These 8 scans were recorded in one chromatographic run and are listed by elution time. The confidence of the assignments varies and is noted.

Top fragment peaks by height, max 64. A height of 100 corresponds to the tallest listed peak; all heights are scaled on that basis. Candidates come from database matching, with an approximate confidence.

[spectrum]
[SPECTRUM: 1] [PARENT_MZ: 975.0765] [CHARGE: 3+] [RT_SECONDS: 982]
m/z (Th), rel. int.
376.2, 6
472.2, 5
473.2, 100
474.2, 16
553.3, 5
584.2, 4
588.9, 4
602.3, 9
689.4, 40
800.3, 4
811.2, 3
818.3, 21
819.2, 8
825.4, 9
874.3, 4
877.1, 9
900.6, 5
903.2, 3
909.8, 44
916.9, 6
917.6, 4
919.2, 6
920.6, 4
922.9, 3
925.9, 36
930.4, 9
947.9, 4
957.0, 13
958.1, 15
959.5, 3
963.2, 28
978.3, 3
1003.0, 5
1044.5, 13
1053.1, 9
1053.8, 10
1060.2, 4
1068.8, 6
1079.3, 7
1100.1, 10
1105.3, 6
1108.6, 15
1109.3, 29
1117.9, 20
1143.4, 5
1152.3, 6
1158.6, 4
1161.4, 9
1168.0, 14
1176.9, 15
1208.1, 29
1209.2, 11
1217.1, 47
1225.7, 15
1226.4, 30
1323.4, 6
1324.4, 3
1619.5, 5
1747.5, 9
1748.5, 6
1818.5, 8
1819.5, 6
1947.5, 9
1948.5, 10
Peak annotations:
m/z 376.2: y1
m/z 473.2: y2 or b2
m/z 553.3: y8++
m/z 584.2: y3-H2O
m/z 588.9: y9++
m/z 602.3: y3
m/z 689.4: y4
m/z 818.3: b5 or y5
m/z 825.4: b12-H3PO4++
m/z 909.8: b13++
m/z 919.2: y6
m/z 922.9: y14++
m/z 959.5: y7-NH3
m/z 978.3: b6
m/z 1003.0: b15++
m/z 1044.5: b16-H2O++ or y16-H2O++
m/z 1053.1: b16++ or y16++
m/z 1079.3: b7
m/z 1105.3: y8
m/z 1117.9: y17++ or b17++
m/z 1152.3: b18-H2O++
m/z 1158.6: y9-H2O
m/z 1161.4: b18++
m/z 1176.9: b19-H3PO4++ or y19-H3PO4++
m/z 1217.1: b19-H2O++ or y19-H2O++
m/z 1226.4: y19++ or b19++
m/z 1323.4: b9
m/z 1324.4: b9 isotope
m/z 1619.5: b11
m/z 1747.5: b12
m/z 1748.5: b12 isotope
m/z 1818.5: b13
m/z 1819.5: b13 isotope
m/z 1947.5: b14
m/z 1948.5: b14 isotope
Proposed sequence: (+229.16)-NESEEC(+57.02)TEDT(+79.97)DQAEGTESEPK(+229.16) (0.65); else (+229.16)-NES(+79.97)EEC(+57.02)TEDTDQAEGTESEPK(+229.16) (0.30)
Localization is not certain.

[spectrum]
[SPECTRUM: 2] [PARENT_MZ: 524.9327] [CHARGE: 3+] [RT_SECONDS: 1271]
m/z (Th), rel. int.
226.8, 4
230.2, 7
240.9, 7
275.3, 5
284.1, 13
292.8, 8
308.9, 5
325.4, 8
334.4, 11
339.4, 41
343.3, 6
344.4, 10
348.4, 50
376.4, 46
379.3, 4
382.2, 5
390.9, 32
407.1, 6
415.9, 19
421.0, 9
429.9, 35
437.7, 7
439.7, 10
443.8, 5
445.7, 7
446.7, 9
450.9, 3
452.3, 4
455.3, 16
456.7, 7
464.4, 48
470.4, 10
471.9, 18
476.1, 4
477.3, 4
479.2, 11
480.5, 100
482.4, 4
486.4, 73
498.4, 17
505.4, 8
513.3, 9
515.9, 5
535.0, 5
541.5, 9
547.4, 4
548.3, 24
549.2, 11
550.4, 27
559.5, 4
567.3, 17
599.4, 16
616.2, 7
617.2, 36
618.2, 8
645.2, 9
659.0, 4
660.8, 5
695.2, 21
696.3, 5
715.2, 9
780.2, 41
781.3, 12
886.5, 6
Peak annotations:
m/z 284.1: b3++
m/z 339.4: b4-H2O++
m/z 343.3: b1
m/z 348.4: b4++
m/z 376.4: y1
m/z 390.9: y5-H3PO4++
m/z 421.0: b5-H2O++
m/z 429.9: b5++
m/z 439.7: y5++
m/z 452.3: a2
m/z 464.4: b6-H3PO4++
m/z 498.4: y7-H3PO4++
m/z 513.3: b6++
m/z 547.4: y7++
m/z 548.3: y3
m/z 549.2: y3 isotope
m/z 550.4: b8-H3PO4++
m/z 567.3: b3
m/z 599.4: b8++
m/z 695.2: b4
m/z 696.3: b4 isotope
m/z 715.2: y4
Proposed sequence: (+229.16)-LHSQYS(+79.97)GDK(+229.16) (0.99)

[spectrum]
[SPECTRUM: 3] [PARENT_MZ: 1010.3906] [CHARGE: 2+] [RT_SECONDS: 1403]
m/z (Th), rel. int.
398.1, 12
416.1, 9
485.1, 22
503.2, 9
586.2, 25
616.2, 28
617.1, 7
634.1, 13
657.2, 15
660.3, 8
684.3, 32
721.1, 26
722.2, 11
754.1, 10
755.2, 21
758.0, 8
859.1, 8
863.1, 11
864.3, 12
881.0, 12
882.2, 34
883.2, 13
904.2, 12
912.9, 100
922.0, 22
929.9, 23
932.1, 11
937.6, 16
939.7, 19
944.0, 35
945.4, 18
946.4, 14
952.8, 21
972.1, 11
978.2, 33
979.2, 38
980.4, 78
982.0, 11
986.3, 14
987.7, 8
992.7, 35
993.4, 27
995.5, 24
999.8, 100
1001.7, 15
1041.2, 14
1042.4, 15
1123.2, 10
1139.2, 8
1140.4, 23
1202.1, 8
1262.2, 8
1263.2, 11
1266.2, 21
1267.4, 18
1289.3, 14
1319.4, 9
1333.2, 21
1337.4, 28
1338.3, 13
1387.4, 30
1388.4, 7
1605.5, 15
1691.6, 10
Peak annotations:
m/z 398.1: b4-H2O
m/z 416.1: b4
m/z 485.1: b5-H2O
m/z 503.2: b5
m/z 616.2: b6-H2O
m/z 634.1: b6
m/z 721.1: b7
m/z 722.2: b7 isotope
m/z 754.1: y7
m/z 864.3: y9-H2O or b8-NH3
m/z 881.0: b8
m/z 882.2: y9
m/z 883.2: y9 isotope
m/z 979.2: y10
m/z 1041.2: b9
m/z 1139.2: y11
m/z 1266.2: b12
m/z 1267.4: b12 isotope
m/z 1319.4: b13-H2O
m/z 1337.4: b13
m/z 1338.3: b13 isotope
Proposed sequence: (+42.01)-SQSASMSC(+57.02)C(+57.02)PGAANGS(+79.97)LGR (0.99)

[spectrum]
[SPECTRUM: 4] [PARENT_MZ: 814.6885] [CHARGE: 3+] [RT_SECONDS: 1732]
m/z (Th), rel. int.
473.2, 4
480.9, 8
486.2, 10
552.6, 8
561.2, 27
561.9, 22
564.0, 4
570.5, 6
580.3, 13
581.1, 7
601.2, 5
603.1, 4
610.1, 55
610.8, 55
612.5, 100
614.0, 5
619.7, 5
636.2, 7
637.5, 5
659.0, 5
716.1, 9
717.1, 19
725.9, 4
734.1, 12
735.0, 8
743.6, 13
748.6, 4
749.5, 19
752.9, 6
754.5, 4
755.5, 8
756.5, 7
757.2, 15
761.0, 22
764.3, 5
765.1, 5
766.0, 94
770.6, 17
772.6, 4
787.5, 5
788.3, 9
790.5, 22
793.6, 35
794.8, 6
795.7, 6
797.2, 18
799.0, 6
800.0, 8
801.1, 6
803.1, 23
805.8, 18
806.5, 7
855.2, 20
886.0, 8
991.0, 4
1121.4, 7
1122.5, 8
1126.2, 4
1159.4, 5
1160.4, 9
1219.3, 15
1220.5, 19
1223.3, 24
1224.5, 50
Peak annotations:
m/z 480.9: b6++
m/z 552.6: b8++
m/z 561.2: b9-H3PO4++
m/z 610.1: b9++ or b10-H3PO4++
m/z 612.5: y11++
m/z 636.2: b4-H3PO4
m/z 716.1: b4-H2O
m/z 734.1: b4
m/z 735.0: b4 isotope
m/z 797.2: y15-H2O++
m/z 855.2: y16++
m/z 1121.4: b9-H3PO4
m/z 1126.2: y10
m/z 1219.3: b9
m/z 1223.3: y11
Proposed sequence: (+229.16)-SIS(+79.97)HPESGDPPTM(+15.99)AEGEGYR (0.40); else (+229.16)-S(+79.97)ISHPESGDPPTM(+15.99)AEGEGYR (0.30); else (+229.16)-SISHPES(+79.97)GDPPTM(+15.99)AEGEGYR (0.15)
Localization is not certain.

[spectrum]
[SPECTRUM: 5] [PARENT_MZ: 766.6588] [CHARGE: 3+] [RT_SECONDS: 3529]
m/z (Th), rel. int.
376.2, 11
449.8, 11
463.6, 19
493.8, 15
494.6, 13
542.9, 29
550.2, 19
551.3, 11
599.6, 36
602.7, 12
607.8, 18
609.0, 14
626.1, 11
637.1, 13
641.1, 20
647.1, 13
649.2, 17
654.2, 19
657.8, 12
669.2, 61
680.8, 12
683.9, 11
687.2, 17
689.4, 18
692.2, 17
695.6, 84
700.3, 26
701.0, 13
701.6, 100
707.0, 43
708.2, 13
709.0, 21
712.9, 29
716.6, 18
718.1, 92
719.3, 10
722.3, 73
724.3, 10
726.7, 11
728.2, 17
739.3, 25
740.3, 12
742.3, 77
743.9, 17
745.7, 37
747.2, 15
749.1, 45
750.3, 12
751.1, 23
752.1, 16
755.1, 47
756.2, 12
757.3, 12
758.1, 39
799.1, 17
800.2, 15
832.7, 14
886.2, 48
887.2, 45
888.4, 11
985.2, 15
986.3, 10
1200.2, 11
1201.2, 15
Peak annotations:
m/z 641.1: y5
m/z 657.8: b10-H3PO4++
m/z 701.6: b11-H3PO4++
m/z 707.0: b10++ or b5-H3PO4
m/z 718.1: b4
m/z 728.2: y6
m/z 747.2: y13++
m/z 750.3: b11++
m/z 799.1: y7
m/z 886.2: y8
m/z 1200.2: b8
Proposed sequence: (+229.16)-SS(+79.97)SM(+15.99)SS(+79.97)IDLVSASDDVHR (0.35); else (+229.16)-S(+79.97)SSM(+15.99)SS(+79.97)IDLVSASDDVHR (0.20); else (+229.16)-SSS(+79.97)M(+15.99)SS(+79.97)IDLVSASDDVHR (0.15); else (+229.16)-SS(+79.97)S(+79.97)M(+15.99)SSIDLVSASDDVHR (0.05)
Localization is not certain.

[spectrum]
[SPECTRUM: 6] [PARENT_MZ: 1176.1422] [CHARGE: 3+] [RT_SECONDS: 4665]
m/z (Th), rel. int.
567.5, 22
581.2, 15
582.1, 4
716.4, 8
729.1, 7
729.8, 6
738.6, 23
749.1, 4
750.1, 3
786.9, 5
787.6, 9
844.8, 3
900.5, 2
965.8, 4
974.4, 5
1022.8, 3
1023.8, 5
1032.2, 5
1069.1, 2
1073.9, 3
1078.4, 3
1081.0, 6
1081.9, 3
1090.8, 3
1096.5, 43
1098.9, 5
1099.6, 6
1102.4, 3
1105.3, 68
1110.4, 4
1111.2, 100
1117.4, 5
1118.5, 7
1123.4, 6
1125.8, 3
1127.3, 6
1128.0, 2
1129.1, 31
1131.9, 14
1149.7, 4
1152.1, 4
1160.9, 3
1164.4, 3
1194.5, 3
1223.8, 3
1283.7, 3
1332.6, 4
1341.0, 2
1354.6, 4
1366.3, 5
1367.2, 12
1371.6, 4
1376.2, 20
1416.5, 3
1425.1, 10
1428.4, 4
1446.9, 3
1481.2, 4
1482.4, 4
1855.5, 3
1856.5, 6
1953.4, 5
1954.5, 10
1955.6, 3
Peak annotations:
m/z 567.5: y10++
m/z 581.2: b5-H3PO4
m/z 582.1: b5-H3PO4 isotope
m/z 738.6: y14-H3PO4++
m/z 787.6: y14++
m/z 844.8: y15++
m/z 1032.2: y19-H3PO4++
m/z 1090.8: b19-H3PO4++
m/z 1096.5: b9-H3PO4
m/z 1194.5: b9
m/z 1366.3: b11
m/z 1367.2: y24-H2O++
m/z 1376.2: y24++
Proposed sequence: (+229.16)-GPAGS(+79.97)PC(+57.02)EEGDDVEEDGTS(+79.97)DLRDEASSVTR (0.45); else (+229.16)-GPAGS(+79.97)PC(+57.02)EEGDDVEEDGT(+79.97)SDLRDEASSVTR (0.30); else (+229.16)-GPAGS(+79.97)PC(+57.02)EEGDDVEEDGTSDLRDEAS(+79.97)SVTR (0.05); else (+229.16)-GPAGS(+79.97)PC(+57.02)EEGDDVEEDGTSDLRDEASS(+79.97)VTR (0.05)
Localization is not certain.

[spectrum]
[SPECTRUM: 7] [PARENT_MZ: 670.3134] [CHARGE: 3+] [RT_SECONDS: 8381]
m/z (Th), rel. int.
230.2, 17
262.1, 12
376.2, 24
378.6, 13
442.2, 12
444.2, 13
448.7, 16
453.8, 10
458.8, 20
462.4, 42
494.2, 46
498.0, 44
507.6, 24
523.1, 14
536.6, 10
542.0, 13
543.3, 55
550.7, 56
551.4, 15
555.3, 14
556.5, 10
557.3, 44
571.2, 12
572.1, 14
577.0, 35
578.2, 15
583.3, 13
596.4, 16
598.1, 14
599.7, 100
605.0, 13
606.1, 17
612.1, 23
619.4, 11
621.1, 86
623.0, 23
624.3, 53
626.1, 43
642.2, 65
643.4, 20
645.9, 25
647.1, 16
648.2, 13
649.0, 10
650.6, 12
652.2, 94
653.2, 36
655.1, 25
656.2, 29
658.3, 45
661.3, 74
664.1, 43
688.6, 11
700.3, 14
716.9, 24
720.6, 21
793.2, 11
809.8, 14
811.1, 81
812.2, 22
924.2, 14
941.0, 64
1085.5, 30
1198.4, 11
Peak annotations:
m/z 262.1: y2
m/z 462.4: y8++
m/z 494.2: b8-H3PO4++
m/z 498.0: y9++
m/z 543.3: b8++
m/z 550.7: b9-H3PO4++
m/z 577.0: y5
m/z 599.7: b9++
m/z 624.3: b10-H3PO4++
m/z 664.1: y6
m/z 716.9: b11++
m/z 793.2: y7-H2O
m/z 809.8: b13++
m/z 811.1: y7
m/z 812.2: y7 isotope
m/z 924.2: y8
m/z 1198.4: b9
Proposed sequence: (+229.16)-SLSGS(+79.97)LC(+57.02)ALFSDAESR (0.45); else (+229.16)-SLS(+79.97)GSLC(+57.02)ALFSDAESR (0.25); else (+229.16)-S(+79.97)LSGSLC(+57.02)ALFSDAESR (0.25)
Localization is not certain.

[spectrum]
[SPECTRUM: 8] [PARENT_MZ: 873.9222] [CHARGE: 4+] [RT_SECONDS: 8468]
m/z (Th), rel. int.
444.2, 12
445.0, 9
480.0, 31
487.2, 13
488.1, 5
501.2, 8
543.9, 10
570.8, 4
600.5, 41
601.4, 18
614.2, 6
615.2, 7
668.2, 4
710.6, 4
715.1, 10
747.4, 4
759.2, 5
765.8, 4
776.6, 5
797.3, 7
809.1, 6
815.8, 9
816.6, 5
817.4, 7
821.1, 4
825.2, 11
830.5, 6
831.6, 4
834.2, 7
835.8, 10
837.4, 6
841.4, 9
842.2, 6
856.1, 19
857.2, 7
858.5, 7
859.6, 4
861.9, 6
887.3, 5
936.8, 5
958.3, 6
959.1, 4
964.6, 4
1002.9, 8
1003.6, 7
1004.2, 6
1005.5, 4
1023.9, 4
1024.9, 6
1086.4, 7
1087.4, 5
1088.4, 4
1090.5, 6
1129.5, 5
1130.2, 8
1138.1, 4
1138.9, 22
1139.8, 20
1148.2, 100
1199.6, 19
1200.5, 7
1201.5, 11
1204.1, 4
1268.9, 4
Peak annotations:
m/z 444.2: b7++
m/z 480.0: b8++
m/z 487.2: y5
m/z 488.1: y5 isotope
m/z 501.2: b3
m/z 543.9: b9++
m/z 600.5: b10++
m/z 668.2: y6
m/z 715.1: y14++
m/z 815.8: y16++
m/z 1199.6: b10
m/z 1204.1: y22++
Proposed sequence: (+229.16)-TVAISDAAQLPQDYC(+57.02)TTPGGTLFSTT(+79.97)PGGTR (0.75)

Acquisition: The material is from Mus musculus. Conditions of this sample: strain: Collaborative Cross strains (mixed in multiplex); material: liver; treatment: fasted 6 hours; extract: Fe-NTA phosphopeptide enrichment; multiplexed samples: male and female mice of 58 Collaborative Cross strains plus pooled reference. The digestion used trypsin. Fragment ions were generated by CID. Fragment tolerance: 0.5 m/z.